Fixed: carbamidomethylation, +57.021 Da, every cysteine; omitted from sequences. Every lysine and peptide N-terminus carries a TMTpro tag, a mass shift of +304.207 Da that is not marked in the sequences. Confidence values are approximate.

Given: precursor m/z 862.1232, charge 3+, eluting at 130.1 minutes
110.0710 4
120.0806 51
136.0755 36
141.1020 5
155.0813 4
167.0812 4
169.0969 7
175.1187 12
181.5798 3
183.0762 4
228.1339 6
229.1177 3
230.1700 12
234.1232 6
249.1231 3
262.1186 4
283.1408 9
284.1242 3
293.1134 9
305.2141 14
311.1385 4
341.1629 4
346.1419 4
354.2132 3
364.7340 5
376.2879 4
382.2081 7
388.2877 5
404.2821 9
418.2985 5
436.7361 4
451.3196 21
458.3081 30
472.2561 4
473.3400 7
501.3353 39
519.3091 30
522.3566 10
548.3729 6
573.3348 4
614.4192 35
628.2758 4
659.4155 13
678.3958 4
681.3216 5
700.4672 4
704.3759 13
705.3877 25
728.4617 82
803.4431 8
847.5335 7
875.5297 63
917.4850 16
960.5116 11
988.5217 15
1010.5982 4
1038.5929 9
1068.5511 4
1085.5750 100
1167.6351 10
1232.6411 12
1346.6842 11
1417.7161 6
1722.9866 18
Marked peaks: 120.0806 = imm(F); 136.0755 = imm(Y); 141.1020 = internal-PA-CO; 169.0969 = internal-PA; 175.1187 = y1+; 228.1339 = internal-LN; 234.1232 = internal-NF-CO; 262.1186 = internal-NF; 283.1408 = internal-PAN; 293.1134 = internal-YE; 305.2141 = tag ion; 311.1385 = internal-FY; 346.1419 = internal-VMD; 382.2081 = internal-PANV; 458.3081 = y4+; 473.3400 = a2+; 501.3353 = b2+; 573.3348 = y5+; 614.4192 = b3+; 628.2758 = internal-PANVMD; 700.4672 = a4+; 704.3759 = y6+; 728.4617 = b4+; 803.4431 = y7+; 847.5335 = a5+; 875.5297 = b5+; 917.4850 = y8+; 988.5217 = y9+; 1010.5982 = a6+; 1038.5929 = b6+; 1068.5511 = y10-NH3+; 1085.5750 = y10+; 1167.6351 = b7+; 1232.6411 = y11+; 1346.6842 = y12+; 1417.7161 = y13+
Likeliest peptide: PVLNFYEANFPANVMDVIAR (secure)
Chemical formula: C113[13C]7H183N27[15N]2O32S
Precursor error: -0.1 ppm
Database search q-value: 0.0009
Order taken from the database: P1-V2, V17-A19

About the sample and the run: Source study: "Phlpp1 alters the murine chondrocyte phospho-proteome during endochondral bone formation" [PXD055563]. Species sampled: Mus musculus. Recorded for this sample: material: chondrocytes; extract: total protein (unenriched); fraction: 05. Digestion was done with trypsin. Data were collected on Orbitrap Fusion Lumos.